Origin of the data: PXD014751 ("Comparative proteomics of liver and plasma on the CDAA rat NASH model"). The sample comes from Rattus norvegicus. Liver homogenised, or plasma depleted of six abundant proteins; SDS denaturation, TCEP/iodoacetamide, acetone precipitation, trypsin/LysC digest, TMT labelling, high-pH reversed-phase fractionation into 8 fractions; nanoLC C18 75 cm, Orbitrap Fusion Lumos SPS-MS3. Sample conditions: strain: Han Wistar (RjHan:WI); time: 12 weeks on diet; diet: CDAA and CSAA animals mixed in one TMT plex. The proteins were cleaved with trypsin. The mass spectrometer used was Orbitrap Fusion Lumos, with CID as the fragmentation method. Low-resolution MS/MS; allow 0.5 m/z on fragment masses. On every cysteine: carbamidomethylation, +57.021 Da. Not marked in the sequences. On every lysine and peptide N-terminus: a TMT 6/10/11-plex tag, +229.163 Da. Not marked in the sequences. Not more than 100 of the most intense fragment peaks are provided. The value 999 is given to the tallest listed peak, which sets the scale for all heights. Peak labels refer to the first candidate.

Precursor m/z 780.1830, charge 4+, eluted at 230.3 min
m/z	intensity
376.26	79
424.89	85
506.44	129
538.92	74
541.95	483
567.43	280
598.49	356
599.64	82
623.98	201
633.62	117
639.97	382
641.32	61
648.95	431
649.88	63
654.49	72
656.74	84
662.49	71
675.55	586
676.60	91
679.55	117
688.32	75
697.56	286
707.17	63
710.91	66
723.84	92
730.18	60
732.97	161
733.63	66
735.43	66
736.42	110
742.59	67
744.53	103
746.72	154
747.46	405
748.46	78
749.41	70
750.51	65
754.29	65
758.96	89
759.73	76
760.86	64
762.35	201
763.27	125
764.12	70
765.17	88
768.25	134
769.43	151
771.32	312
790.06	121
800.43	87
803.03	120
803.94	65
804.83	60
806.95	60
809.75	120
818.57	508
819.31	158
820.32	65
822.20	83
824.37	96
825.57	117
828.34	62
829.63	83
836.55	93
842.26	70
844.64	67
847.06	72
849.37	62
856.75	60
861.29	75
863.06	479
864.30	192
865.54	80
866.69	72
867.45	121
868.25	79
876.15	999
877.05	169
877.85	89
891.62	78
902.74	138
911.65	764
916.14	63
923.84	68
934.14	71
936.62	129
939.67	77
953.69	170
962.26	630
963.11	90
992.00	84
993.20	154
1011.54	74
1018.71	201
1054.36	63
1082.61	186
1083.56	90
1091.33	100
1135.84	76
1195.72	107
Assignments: y(1) +K 376.26, y(3)(2+) +KD 424.89, y(6)(2+) +GDI 567.43, y(7)(2+) +I 623.98, y(11)(2+) 818.57, y(12)(2+) +D 876.15, y(13)(2+) +A 911.65, y(14)(2+) +T 962.26, y(15)(2+) +I 1018.71, y(15)(3+) 679.55, b(4) 662.49, b(7) +SDF 1011.54, b(8) +A 1082.61, b(8)(2+) 541.95, b(9) +I 1195.72, b(9)(2+) 598.49, b(10)(2+) +T 648.95, b(15)(2+) 863.06, b(16)(2+) +F 936.62, b(17)(2+) +I 993.20, b(11)-18(2+) 675.55, y(9)(2+) or b(12)-18(2+) 732.97, b(8) M+1 1083.56
Peptide: TAFISDFAITADGNAFIGDIKDK
Assignment confidence: 0.99
Runners-up: none in contention
Modified residues: only the fixed ones | Chemical formula: C134[13C]12H228N29[15N]3O42 | Precursor mass error: +0.8 ppm | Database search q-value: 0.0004 | Residues whose order the peaks leave open: T1-I4, S5-F7, G13-A15, G18-I20, K21-D22